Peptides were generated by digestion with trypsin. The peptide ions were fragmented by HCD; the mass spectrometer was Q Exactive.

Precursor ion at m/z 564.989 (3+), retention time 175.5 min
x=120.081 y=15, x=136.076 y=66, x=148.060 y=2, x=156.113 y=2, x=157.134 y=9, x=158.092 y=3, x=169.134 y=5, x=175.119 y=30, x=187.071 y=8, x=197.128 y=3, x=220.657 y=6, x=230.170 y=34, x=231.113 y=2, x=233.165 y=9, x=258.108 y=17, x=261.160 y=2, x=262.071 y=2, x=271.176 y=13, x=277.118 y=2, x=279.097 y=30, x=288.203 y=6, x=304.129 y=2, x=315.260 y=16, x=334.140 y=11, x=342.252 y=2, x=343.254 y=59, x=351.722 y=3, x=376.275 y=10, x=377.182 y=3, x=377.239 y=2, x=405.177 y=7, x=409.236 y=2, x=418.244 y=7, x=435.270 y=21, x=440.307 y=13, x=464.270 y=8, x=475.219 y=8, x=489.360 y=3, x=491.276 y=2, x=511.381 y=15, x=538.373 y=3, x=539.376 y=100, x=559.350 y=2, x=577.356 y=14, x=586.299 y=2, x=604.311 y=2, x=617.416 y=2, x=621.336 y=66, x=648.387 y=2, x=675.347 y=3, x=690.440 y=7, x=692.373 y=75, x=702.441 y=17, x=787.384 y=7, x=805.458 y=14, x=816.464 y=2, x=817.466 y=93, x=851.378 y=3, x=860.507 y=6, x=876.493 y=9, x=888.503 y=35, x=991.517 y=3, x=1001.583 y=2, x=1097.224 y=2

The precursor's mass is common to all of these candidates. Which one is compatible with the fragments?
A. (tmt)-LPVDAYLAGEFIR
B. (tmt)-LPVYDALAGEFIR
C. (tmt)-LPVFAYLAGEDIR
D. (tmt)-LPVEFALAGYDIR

B = (tmt)-LPVYDALAGEFIR. The counts of b and y ions that match are 11 for A, 15 for B, 5 for C and 5 for D.

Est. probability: 99%
Annotated peaks: 120.081 immonium F | 136.076 immonium Y | 158.092 y1-NH3+ | 169.134 int. PV-CO | 175.119 y1+ | 187.071 int. DA | 197.128 int. PV | 230.170 whole tag | 233.165 int. FI-CO | 258.108 int. AGE | 261.160 int. FI | 271.176 y2-NH3+ | 277.118 int. EF | 279.097 int. YD | 288.203 y2+ | 315.260 a1+ | 334.140 int. GEF | 343.254 b1+ | 405.177 int. AGEF | 418.244 y3-NH3+ | 435.270 y3+ | 440.307 b2+ | 475.219 int. PVYD | 511.381 a3+ | 539.376 b3+ | 604.311 y5-NH3+ | 621.336 y5+ | 675.347 y6-NH3+ | 692.373 y6+ | 702.441 b4+ | 805.458 y7+ | 817.466 b5+ | 860.507 a6+ | 876.493 y8+ | 888.503 b6+ | 991.517 y9+ | 1001.583 b7+